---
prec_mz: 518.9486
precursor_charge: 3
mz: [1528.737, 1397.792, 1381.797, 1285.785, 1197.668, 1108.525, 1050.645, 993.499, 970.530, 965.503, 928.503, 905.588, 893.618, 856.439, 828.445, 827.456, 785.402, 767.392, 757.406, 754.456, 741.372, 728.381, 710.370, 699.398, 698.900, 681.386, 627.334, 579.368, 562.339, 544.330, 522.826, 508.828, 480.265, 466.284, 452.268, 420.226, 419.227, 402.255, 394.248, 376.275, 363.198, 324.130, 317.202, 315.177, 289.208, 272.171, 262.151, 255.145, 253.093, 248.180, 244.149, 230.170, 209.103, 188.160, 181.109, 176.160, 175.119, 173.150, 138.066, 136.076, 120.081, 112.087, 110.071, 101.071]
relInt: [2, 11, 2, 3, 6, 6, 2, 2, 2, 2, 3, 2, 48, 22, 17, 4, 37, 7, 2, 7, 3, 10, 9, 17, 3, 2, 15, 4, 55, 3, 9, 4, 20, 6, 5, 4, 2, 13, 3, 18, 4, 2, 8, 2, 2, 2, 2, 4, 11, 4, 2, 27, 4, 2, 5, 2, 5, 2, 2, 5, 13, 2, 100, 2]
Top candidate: [TMT6plex]-SYFTGAHDAK[TMT6plex]
Reliability: 0.99
Elemental formula: C65[13C]8H109N15[15N]2O20; Calculated monoisotopic mass: 1553.8244 Da; Bond coverage: 9 of 9; Order not fixed by the main ion series: none
Explained peaks: 376.28 y1; 562.34 y3; 699.40 y4; 827.46 y6; 928.50 y7; 317.20 b1; 480.27 b2; 627.33 b3; 728.38 b4; 785.40 b5; 856.44 b6; 993.50 b7; 1108.53 b8; 544.33 y3-18; 681.39 y4-18; 710.37 b4-18; 767.39 b5-18; 289.21 a1; 452.27 a2; 757.41 a5; 828.45 a6; 965.50 a7; 181.11 int. AH-28; 209.10 int. AH; 253.09 int. HD; 324.13 int. AHD; 110.07 Imm-H; 120.08 Imm-F; 136.08 Imm-Y; 230.17 cleaved tag

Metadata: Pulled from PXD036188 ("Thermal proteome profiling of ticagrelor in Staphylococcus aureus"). The sample was obtained from Staphylococcus aureus. Enzyme used for proteolysis: trypsin. Spectra from Q Exactive.